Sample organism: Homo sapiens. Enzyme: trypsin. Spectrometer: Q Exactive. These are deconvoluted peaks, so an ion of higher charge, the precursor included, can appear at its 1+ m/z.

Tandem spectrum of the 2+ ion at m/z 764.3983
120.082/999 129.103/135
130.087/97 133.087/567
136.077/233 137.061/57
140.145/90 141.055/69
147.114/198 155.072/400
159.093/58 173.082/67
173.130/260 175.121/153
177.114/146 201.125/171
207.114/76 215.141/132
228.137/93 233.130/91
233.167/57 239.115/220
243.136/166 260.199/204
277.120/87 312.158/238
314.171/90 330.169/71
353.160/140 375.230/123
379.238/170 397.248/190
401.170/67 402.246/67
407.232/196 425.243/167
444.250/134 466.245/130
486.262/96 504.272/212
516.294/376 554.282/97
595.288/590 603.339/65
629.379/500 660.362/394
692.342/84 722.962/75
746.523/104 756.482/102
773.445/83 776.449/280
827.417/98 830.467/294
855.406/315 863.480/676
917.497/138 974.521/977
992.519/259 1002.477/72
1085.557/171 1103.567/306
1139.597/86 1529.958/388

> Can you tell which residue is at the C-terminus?
Lysine, symbol K.

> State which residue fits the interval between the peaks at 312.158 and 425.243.
The gap amounts to 113.085; the matching residue is leucine or isoleucine (L/I) at residue mass 113.084.

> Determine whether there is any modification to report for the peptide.
Yes: cyclisation to pyroglutamate on the N-terminus.

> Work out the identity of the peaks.
147.114,y1 +K
260.199,y2 +L
375.230,y3 +D
504.272,y4 +E
603.339,y5 +V
660.362,y6 +G
773.445,y7 +L
830.467,y8 +G
917.497,y9 +S
974.521,y10 +G
1103.567,y11 +E
312.158,b3 +(-17.03)-QLS
425.243,b4 +L
554.282,b5 +E
129.103,y1-H2O
130.087,y1-NH3
486.262,y4-H2O
1085.557,y11-H2O
207.114,b2-H2O
407.232,b4-H2O
397.248,a4
228.137,internal GLG
330.169,internal SLE
401.170,internal GVED

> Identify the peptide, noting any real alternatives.
(-17.03)-QLSLEGSGLGVEDLK - near certain

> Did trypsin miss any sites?
No.

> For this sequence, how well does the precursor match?
Error in ppm: -0.5 (calculated m/z 764.3987).

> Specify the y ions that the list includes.
y1, y2, y3, y4, y5, y6, y7, y8, y9, y10 and y11.

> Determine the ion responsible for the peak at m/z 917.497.
The annotation at m/z 917.497 is y9, which stands for the last 9 residues (SGLGVEDLK), charge 1+.